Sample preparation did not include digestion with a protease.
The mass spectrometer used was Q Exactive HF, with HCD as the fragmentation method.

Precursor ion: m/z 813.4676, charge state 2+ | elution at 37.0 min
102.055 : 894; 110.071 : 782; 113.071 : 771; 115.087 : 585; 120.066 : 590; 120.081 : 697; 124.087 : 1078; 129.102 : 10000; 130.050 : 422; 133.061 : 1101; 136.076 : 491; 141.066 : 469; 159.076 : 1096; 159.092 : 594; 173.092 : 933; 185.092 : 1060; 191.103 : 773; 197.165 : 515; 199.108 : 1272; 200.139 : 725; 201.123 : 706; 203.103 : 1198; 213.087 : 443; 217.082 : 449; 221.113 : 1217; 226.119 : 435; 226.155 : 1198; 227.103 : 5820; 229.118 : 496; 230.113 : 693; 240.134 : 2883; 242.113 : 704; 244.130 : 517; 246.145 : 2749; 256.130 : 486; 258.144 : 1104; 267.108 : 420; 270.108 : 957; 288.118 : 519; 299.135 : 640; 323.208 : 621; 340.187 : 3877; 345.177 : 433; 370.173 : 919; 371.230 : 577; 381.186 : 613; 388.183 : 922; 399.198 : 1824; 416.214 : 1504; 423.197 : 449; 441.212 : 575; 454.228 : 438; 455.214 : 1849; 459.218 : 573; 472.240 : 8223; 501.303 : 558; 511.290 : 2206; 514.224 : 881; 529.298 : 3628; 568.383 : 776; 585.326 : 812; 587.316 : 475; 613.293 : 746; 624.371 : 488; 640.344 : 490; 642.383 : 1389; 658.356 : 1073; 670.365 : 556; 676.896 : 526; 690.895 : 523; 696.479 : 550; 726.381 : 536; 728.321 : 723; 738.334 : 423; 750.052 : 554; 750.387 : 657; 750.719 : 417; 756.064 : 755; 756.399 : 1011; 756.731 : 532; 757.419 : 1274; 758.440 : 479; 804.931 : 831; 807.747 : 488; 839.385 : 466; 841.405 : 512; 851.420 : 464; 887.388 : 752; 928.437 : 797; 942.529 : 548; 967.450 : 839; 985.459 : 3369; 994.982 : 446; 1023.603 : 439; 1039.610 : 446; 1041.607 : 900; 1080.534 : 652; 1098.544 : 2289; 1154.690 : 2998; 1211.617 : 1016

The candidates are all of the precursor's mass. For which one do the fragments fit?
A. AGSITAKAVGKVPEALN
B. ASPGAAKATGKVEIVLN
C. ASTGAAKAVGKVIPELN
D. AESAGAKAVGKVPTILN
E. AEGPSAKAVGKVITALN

The answer is C, ASTGAAKAVGKVIPELN. The matched b and y ions number 3 for A, 5 for B, 15 for C, 4 for D and 3 for E.

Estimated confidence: 99%
Fragment annotation: imm. E (102.055) | y1+ (133.061) | b2-H2O+ (141.066) | b2+ (159.076) | y2-NH3+ (229.118) | TGA internal (230.113) | b3-H2O+ (242.113) | y2+ (246.145) | b4-H2O+ (299.135) | IPE internal (340.187) | b5-H2O+ (370.173) | b5+ (388.183) | b6-H2O+ (441.212) | y4-H2O+ (454.228) | y4-NH3+ (455.214) | b6+ (459.218) | y4+ (472.240) | y5+ (585.326) | b7+ (587.316) | b8-H2O+ (640.344) | b8+ (658.356) | b15++ (690.895) | b9+ (757.419) | b11+ (942.529) | b12-H2O+ (1023.603) | y10+ (1039.610) | b12+ (1041.607) | b13+ (1154.690)